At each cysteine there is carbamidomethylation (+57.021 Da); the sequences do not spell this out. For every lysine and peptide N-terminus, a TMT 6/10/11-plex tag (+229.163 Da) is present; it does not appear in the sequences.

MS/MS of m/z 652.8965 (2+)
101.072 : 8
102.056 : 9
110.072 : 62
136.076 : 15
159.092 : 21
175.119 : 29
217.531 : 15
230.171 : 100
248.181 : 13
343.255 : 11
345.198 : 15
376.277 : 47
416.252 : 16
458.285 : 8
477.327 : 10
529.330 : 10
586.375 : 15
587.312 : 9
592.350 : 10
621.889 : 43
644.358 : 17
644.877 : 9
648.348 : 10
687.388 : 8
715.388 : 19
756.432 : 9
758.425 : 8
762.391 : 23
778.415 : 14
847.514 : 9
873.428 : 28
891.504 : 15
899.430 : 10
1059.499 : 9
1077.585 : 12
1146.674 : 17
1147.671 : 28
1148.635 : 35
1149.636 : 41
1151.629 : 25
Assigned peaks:
- y1 +K, 376.277
- y2 +T, 477.327
- y5 +EQL, 847.514
- b1 +D, 345.198
- b2 +L, 458.285
- b4 +EQ, 715.388
- a4, 687.388
- imm. Q, 101.072
- imm. E, 102.056
- tag ion, 230.171
Best candidate: DLEQLTK (confidence 0.90)
Calculated mass: 1303.7753 Da | Matched intensity: 29% | Cleavages seen: 5 of 6 | Measured neutral mass: 1303.778 Da | Order not shown by the fragments: E3-Q4
Probably mixed in: YTYSEWHNFTQPR, charge 3, m/z 653.32; its peaks: y1 175.119, y5 648.348, y6 762.391, b5 873.428, b6 1059.499

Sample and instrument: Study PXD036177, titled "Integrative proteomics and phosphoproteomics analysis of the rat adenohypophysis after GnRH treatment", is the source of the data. Sample origin: Rattus norvegicus. The sample: material: adenohypophysis; multiplexed conditions: negative control and GnRH (gonadorelin) treated. Proteins were subjected to digestion with trypsin. Spectra were recorded on Q Exactive HF using HCD fragmentation.